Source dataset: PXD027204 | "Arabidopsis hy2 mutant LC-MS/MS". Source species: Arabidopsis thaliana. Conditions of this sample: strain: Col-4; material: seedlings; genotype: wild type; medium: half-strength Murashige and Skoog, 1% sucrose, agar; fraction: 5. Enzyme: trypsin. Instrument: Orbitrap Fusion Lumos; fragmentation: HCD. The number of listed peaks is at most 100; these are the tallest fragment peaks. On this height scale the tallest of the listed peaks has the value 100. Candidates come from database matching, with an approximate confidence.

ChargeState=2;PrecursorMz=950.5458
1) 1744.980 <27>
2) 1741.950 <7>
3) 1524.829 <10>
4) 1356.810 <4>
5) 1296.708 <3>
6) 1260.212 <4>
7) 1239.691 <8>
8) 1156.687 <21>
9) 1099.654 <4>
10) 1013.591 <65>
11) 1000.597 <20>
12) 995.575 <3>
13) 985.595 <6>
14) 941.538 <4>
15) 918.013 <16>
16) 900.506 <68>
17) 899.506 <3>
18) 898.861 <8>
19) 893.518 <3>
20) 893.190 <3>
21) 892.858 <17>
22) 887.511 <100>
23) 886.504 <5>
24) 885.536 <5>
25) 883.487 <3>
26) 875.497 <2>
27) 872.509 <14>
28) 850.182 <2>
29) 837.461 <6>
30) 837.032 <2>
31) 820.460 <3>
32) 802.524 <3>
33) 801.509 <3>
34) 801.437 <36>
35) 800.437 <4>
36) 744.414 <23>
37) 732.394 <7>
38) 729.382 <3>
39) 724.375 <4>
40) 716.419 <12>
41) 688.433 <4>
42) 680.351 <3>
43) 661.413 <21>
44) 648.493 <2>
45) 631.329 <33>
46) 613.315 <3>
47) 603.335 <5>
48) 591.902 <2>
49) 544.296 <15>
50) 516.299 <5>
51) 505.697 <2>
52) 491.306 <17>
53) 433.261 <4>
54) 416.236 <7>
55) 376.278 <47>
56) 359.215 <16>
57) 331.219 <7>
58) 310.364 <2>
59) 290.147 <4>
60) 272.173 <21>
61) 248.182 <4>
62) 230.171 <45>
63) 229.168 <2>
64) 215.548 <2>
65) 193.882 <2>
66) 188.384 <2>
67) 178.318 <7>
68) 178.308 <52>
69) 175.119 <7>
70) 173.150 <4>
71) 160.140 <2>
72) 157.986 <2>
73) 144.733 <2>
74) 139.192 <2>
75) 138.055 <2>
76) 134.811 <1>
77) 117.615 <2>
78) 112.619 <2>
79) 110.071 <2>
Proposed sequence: (+229.16)-EGQSIGVIPEGIDK(+229.16)
Assignment confidence: firm
Modifications: a TMT 6/10/11-plex tag on the N-terminus and a TMT 6/10/11-plex tag on K14
Molecular formula: C78[13C]8H144N18[15N]2O27
Monoisotopic mass: 1899.0719 Da
Error: +2.7 ppm
Share of listed intensity explained: 69%
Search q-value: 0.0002
Stretches of unproven order: P9-E10
Peaks accounted for: y6 887.511; b7 900.506; b8 1013.591; y1 376.278; intact tag 230.171; b6 801.437; b4 631.329; b5 744.414; y4 661.413; y9 1156.687; y7 1000.597; y2 491.306; b1 359.215; b3 544.296; a7 872.509; a5 716.419; b13 1524.829; b10 1239.691; a1 331.219; b2 416.236; a8 985.595; a4 603.335; a3 516.299; y11 1356.810; y8 1099.654; parent-H2O++ 941.538; b8-H2O 995.575; b4-H2O 613.315; b11 1296.708